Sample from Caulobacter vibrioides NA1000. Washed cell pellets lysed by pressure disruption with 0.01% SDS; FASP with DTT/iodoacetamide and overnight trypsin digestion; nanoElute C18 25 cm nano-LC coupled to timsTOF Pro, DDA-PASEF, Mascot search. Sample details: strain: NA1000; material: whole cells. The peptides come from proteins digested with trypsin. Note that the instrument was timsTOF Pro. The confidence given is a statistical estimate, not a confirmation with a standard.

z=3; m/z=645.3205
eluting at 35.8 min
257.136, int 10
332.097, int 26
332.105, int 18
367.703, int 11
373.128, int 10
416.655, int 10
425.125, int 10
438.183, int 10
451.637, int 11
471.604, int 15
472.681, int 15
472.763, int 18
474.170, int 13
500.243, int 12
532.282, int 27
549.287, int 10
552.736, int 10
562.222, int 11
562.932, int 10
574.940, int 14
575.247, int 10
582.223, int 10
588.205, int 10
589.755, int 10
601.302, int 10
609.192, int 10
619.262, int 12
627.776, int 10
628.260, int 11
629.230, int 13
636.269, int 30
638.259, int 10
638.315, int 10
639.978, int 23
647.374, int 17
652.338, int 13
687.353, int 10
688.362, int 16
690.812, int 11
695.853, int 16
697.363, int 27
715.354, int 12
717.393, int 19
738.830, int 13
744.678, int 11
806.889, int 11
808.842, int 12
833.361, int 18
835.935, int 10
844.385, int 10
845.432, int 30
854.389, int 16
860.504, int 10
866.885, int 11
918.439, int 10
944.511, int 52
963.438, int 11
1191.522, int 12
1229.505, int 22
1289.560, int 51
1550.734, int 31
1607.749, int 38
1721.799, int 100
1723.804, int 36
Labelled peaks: 532.282 [y_5], 845.432 [y_8 +EAL], 944.511 [y_9 +V], 472.763 [y_9^2], 652.338 [y_12^2 +DLM], 695.853 [y_13^2 +S], 1550.734 [y_14 +C(cam)], 1607.749 [y_15 +G], 1721.799 [y_16 +N], 687.353 [y_13-17^2]
Best candidate: VINGC(cam)SDLMVEALGDKGR [0.90]
Mods: carbamidomethylation on C5
Precursor error: -0.0 ppm
Intensity explained: 30%
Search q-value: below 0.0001
Protein match: Endoribonuclease L-PSP (CCNA_02241, A0A0H3CA66)
Order taken from the database: V1-I2, D7-M9, E11-L13, G14-R18